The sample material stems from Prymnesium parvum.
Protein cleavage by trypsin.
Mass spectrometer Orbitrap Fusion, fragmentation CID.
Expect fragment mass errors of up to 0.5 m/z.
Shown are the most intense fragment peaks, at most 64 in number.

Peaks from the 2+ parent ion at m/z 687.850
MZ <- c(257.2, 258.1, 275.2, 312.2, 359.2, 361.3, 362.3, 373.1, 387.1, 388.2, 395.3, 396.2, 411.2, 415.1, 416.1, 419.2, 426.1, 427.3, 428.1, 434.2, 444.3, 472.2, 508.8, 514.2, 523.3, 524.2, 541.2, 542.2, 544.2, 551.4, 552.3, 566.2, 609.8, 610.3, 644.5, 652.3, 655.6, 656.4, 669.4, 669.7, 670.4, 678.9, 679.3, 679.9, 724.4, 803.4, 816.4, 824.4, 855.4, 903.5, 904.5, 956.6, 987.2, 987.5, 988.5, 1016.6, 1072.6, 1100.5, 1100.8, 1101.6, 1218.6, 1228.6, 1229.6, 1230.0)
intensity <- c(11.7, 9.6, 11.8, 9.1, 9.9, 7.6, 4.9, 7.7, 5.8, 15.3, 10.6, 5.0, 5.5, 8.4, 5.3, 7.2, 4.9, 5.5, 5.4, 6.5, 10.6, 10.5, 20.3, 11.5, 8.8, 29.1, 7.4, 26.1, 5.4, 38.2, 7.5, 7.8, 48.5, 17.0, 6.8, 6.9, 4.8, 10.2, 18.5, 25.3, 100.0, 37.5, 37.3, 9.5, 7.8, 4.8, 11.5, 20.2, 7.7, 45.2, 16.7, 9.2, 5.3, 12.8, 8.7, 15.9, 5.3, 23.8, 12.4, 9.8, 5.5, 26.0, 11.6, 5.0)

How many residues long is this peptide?
It contains 12 residues.

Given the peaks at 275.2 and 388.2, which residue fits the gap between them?
Spacing 113.0 -> leucine or isoleucine (L/I), residue mass 113.1.

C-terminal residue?
K (lysine).

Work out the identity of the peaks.
275.2 y2 +QK; 388.2 y3 +L; 551.4 y4 +Y; 816.4 y6 +QH; 903.5 y7 +S; 1016.6 y8 +L; 508.8 y8 2+; 566.2 y9 2+ +D; 1218.6 y10 +S; 609.8 y10 2+; 359.2 b4; 472.2 b5 +L; 824.4 b8 +SQH; 987.5 b9 +Y; 1100.5 b10 +L; 1228.6 b11 +Q; 257.2 y2-H2O; 670.4 y5-H2O; 541.2 b6-H2O; 669.4 b7-H2O; 444.3 a5; 1072.6 a10; 678.9 parent-H2O 2+; 552.3 y4 M+1; 904.5 y7 M+1; 988.5 b9 M+1; 1229.6 b11 M+1

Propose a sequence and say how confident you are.
GVSDLSQHYLQK - confident